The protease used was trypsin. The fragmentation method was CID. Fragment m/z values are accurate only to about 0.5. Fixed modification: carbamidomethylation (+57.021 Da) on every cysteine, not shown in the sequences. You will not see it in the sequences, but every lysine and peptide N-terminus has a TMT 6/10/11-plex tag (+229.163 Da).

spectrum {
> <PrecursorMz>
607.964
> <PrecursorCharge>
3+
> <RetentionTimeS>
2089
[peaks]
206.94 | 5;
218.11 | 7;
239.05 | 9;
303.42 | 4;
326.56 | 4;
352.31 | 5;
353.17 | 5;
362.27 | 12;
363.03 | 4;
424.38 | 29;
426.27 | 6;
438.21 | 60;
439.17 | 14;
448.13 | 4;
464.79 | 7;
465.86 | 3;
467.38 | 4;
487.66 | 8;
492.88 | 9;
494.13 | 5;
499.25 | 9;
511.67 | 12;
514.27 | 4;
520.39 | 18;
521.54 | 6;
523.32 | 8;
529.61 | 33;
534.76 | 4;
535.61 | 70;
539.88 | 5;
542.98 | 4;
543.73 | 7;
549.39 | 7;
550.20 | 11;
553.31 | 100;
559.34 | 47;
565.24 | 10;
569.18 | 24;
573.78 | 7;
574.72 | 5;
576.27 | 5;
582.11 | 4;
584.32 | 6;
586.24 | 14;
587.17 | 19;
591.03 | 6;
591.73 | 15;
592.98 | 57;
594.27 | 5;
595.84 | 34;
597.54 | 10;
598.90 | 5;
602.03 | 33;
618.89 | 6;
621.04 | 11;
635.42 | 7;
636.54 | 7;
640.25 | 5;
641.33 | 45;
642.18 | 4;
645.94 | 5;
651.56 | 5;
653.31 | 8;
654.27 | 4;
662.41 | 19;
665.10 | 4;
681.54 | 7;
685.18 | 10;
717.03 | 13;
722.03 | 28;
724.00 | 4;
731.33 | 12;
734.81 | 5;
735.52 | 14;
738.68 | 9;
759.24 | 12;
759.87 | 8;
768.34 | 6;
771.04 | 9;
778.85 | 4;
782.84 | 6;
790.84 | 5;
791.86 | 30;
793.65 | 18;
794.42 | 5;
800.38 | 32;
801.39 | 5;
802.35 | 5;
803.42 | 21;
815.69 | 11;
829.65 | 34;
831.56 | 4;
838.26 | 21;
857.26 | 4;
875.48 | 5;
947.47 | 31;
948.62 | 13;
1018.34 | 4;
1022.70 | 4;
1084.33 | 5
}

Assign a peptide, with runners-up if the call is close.
TYFPHFDVSHGSAQ - 99%

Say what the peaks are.
b12(3+) = 535.61 | b5(2+) = 438.21 | b13(3+) = 559.34 | b3 = 641.33 | b13-18(2+) = 829.65 | p-18(3+) = 602.03 | y8 = 800.38 | y9 = 947.47 | b10-18(2+) = 722.03 | b7(2+) or y6-17 = 569.18 | b13(2+) = 838.26 | b9(2+) = 662.41 | y11(2+) = 591.73 | y6 = 586.24 | y9 isotope = 948.62 | b11(2+) = 759.24 | b10(2+) = 731.33 | y4 = 362.27 | y7 = 685.18 | y5 = 499.25 | b9-18(2+) = 653.31 | y2 = 218.11 | b8(2+) = 618.89 | b5 = 875.48 | y8 isotope = 801.39 | b3 isotope = 642.18 | y10(2+) = 542.98

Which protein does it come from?
Hemoglobin subunit alpha (Hba, P01942, Mus musculus), residues 42 to 55 (not unique: other genes encoding it, 8).

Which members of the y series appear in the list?
y2, y4, y5, y6, y7, y8, y9, y10 and y11.

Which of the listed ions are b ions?
b3, b5, b8, b9, b10, b11, b12 and b13.

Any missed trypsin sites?
The peptide contains none.